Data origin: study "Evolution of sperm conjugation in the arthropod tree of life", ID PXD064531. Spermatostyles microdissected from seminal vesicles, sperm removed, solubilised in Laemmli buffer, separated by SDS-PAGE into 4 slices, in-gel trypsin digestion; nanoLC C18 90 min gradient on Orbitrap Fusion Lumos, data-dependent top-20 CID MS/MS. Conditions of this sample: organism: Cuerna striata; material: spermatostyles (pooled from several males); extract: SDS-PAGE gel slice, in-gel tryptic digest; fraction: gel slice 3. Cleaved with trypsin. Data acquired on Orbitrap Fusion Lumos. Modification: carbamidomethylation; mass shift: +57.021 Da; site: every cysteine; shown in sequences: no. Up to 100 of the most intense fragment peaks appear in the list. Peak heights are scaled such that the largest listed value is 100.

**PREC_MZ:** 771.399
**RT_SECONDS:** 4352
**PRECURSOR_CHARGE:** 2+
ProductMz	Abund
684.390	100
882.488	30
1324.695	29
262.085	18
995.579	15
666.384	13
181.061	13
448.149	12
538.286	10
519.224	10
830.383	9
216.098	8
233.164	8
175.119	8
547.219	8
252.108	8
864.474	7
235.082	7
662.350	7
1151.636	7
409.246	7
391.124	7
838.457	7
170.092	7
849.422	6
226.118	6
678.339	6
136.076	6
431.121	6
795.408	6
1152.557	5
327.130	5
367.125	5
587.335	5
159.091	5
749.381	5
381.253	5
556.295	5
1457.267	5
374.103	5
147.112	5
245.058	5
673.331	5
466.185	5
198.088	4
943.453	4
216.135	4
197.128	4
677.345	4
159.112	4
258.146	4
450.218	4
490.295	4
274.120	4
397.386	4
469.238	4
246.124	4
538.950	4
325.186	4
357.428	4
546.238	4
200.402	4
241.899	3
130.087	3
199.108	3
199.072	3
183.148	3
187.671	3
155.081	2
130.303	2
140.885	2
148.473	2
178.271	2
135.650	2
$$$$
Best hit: NM[+15.9949]EGVIPTPPTLEK (0.99)
Modified residues: oxidation on M2; Backbone bonds with an ion: 9 of 13; Protein match: Proteasome subunit beta (g.5526, A0A1B6EQR0); Position in protein: 179-192
Labelled peaks: y1 +K 147.11, y4 +TLE 490.30, y5 +P 587.34, y6 +P 684.39, y8 +PT 882.49, y9 +I 995.58, b2 +NM[+15.9949] 262.09, b3 +E 391.12, b4 +G 448.15, b5 +V 547.22, y1-NH3 130.09, y2-H2O 258.15, y6-H2O 666.38, y8-H2O 864.47, b2-CH4SO 198.09, b2-NH3 245.06, b3-CH4SO 327.13, b3-NH3 374.10, b4-NH3 431.12, a5 519.22, int(PT) 199.11, int(IPTP) 409.25, int(PPTLE) 538.29